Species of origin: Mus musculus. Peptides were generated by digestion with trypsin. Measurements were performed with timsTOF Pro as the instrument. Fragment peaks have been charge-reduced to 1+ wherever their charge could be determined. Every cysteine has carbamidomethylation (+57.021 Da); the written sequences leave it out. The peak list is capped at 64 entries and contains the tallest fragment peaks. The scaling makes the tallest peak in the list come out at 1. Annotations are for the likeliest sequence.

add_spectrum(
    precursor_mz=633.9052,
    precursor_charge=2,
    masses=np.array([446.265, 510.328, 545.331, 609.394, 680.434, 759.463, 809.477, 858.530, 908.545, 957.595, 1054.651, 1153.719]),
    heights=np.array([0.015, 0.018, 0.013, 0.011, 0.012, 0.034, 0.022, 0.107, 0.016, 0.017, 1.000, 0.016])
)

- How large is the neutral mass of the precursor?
  (m/z − 1.00728) × 2 = 1265.796 Da.

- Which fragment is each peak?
  446.27 -> y4 | 510.33 -> internal PVVK[hydroxyisobutyryl] | 545.33 -> y5 | 609.39 -> internal PVVK[hydroxyisobutyryl]V | 680.43 -> internal PVVK[hydroxyisobutyryl]VA | 759.46 -> y6 | 858.53 -> y7 | 957.60 -> y8 | 1054.65 -> y9 | 1153.72 -> y10

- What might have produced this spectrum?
  LVPVVK[hydroxyisobutyryl]VAEVK (90%)

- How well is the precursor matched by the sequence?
  Using the theoretical m/z of 633.9052, one obtains an error of 0.0 ppm.

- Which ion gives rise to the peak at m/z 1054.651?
  At m/z 1054.651 the ion is y9, which denotes the last 9 residues (PVVKVAEVK), charge 1+.

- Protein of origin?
  Nicotinate-nucleotide pyrophosphorylase [carboxylating] (Qprt, Q91X91), residues 81 to 91.